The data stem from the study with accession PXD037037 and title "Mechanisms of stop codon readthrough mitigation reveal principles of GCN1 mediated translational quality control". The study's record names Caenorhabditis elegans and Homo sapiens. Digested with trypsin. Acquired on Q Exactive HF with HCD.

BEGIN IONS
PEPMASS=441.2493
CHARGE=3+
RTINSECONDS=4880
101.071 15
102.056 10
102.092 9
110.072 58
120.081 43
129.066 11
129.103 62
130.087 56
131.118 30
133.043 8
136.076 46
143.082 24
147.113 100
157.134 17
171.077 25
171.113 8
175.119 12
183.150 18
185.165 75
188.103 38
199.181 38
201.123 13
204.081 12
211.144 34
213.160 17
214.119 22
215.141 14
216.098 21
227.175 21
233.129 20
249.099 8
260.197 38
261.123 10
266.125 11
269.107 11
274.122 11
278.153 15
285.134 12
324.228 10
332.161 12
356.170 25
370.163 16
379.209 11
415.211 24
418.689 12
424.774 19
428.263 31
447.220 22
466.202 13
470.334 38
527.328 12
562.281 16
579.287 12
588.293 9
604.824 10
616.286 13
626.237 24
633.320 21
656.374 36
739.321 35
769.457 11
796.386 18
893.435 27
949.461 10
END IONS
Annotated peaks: y1 147.113, y1-H2O 129.103, imm H 110.072, y1-NH3 130.087, y2 260.197, y4 470.334, b6 739.321, y7²⁺ 424.774, b6²⁺ 370.163, imm Q 101.071, internal AEHQ 466.202, internal HQI 379.209, b2 274.122, imm E 102.056, b8 949.461, y10²⁺ 604.824, internal IPL 324.228, imm C(cam) 133.043
First choice: LC[+57.0215]AEHQIPLIK
Estimated probability: 0.99
Monoisotopic mass: 1320.7224 Da; Error: +2.8 ppm; Explained intensity: 35%; Protein match: Small ribosomal subunit protein eS12 (rps-12, P49196); Organism: Caenorhabditis elegans; Specificity: one end was not made by the enzyme; Order taken from the database: A3-E4, H5-Q6